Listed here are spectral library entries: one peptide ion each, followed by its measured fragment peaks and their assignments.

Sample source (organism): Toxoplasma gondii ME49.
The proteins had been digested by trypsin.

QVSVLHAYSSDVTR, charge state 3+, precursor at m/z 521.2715
159.110 8
175.113 10
182.141 8
183.114 31
187.116 9
200.139 17 a2
201.100 5
210.115 6
211.110 5 b2-NH3
223.152 9
228.152 5
251.149 14 int. LH
276.156 7
287.676 5
301.674 22
322.182 10
323.686 25 b6-H2O 2+
351.208 12
359.205 11 b7-H2O 2+
369.215 7
375.231 13 y3
385.718 7
387.700 20
394.724 21
396.223 5 b4-H2O
400.249 7
431.147 9
433.245 5
436.238 6
437.276 6
447.254 6
457.263 6
465.285 7
475.233 7
490.257 14 y4
503.245 10
508.290 5
509.298 22
512.263 9
515.267 100 parent-H2O 3+
517.296 11
518.246 26 y9 2+
528.290 5
549.287 6
574.788 16 y10 2+
577.294 13 y5
602.341 13
624.330 6
646.366 6 b6-H2O
647.352 8 b6-NH3
658.837 6 y12-H2O 2+
664.320 34 y6
667.839 61 y12 2+
671.351 5
677.340 7
712.887 6
717.372 6 y13 2+
718.387 7 b7-NH3
774.393 31
827.390 31 y7
861.425 20
898.427 36 y8
960.492 7
1035.486 7 y9
Certainty: confident

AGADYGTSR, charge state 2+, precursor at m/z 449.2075
147.113 10
155.081 22
159.076 4 int. GT
171.112 4
171.149 8
175.119 16 y1
187.071 10 int. AD
200.103 19 b3
218.150 4
244.093 12 int. GAD
262.150 5 y2
267.110 7
269.124 4
292.145 5 y5 2+
305.176 7
315.130 30 b4
322.187 5
349.182 4
349.658 4 y6 2+
350.175 5
363.199 7 y3
379.161 5
383.766 4
385.217 6
391.221 5
401.194 5
402.210 6 y4-H2O
404.249 6
405.212 9
419.693 4
420.220 100 y4
425.228 7
425.873 4
428.453 4
431.214 15
432.202 17
433.172 7
436.195 5
440.118 4
440.220 43
440.737 18
443.232 14
478.194 10 b5
499.264 4
508.720 6
524.566 4
546.308 4
547.718 4
566.258 4 y5-NH3
576.246 4
583.283 81 y5
585.291 5
604.304 4
605.296 4
654.334 9
674.343 5
680.300 10 y6-H2O
698.309 91 y6
699.379 9
751.393 6
768.395 8
769.348 20 y7
769.398 25
826.368 35 y8
Certainty: confident

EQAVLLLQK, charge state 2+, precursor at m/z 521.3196
147.093 27
171.098 7
175.114 10
195.086 8
199.163 6
212.106 15
223.090 9
227.141 7
230.114 10 a2
233.165 21
235.107 14
240.099 65 b2-H2O
241.086 7 b2-NH3
242.150 9 int. LQ
251.120 7
257.161 8 y2-H2O
258.123 29
261.160 9
263.112 11
275.171 17 y2
283.142 11
284.173 9
311.135 62 b3-H2O
326.211 8
329.157 10
355.192 10
364.197 9
365.185 11
382.208 22
388.257 32 y3
397.266 7
410.199 23 b4-H2O
446.206 7
447.793 8
450.592 7
461.259 7
464.194 9
485.273 10
493.253 7
498.906 7
501.334 42 y4
503.300 9
510.310 10
510.786 7
511.290 8
512.295 16
523.287 13 b5-H2O
541.325 7
544.275 7
559.301 14
559.818 8
565.278 11
597.359 7
614.421 100 y5
632.324 18
636.368 11 b6-H2O
656.340 14
657.338 22
658.362 10
713.491 41 y6
779.397 7
781.372 35
784.529 70 y7
928.440 22
Certainty: confident